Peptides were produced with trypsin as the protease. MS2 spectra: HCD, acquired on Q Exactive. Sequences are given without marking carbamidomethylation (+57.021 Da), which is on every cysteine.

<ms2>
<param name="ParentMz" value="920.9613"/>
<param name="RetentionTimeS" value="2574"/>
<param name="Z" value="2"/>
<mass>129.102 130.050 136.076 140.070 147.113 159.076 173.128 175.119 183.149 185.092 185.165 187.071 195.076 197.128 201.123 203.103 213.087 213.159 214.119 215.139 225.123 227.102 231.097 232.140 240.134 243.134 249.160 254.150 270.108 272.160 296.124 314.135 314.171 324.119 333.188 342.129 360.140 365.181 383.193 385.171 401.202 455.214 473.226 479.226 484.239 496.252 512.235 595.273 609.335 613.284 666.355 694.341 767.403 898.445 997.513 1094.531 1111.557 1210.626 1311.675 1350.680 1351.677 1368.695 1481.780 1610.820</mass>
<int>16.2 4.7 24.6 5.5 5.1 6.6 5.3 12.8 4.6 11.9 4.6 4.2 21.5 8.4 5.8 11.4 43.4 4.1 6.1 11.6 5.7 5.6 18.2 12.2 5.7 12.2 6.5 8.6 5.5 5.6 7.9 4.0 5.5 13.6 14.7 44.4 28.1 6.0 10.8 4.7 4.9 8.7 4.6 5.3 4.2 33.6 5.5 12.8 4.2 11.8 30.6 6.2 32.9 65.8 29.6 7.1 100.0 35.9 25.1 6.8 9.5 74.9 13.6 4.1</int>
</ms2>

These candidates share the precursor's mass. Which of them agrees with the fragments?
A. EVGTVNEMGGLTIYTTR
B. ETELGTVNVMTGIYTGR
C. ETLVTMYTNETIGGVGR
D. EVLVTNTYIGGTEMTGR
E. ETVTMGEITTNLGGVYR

Chosen: B (ETELGTVNVMTGIYTGR). Looking at matched b and y ions, we get 1 for A, 18 for B, 4 for C, 3 for D and 3 for E.

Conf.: near certain
Fragment matches: y10 (1111.557) | y13 (1368.695) | y8 (898.445) | b3-H2O (342.129) | b2-H2O (213.087) | y11 (1210.626) | y4 (496.252) | y7 (767.403) | y6 (666.355) | y9 (997.513) | b3 (360.140) | y12 (1311.675) | imm. Y (136.076) | b2 (231.097) | y3 (333.188) | y14 (1481.780) | y1 (175.119) | y2 (232.140) | int(EL) (243.134) | b6-H2O (613.284) | int(EL-CO) (215.139) | a2 (203.103) | y13-NH3 (1351.677) | b4-H2O (455.214) | int(LGT-H2O) (254.150) | y10-NH3 (1094.531) | y13-H2O (1350.680) | int(GT) (159.076) | int(VN) (214.119) | int(TV) (201.123) | int(EL-H2O) (225.123) | int(LGT) (272.160) | b5-H2O (512.235) | y4-NH3 (479.226) | int(TV-CO) (173.128) | int(TELG) (401.202) | b4 (473.226) | y5 (609.335) | y15 (1610.820)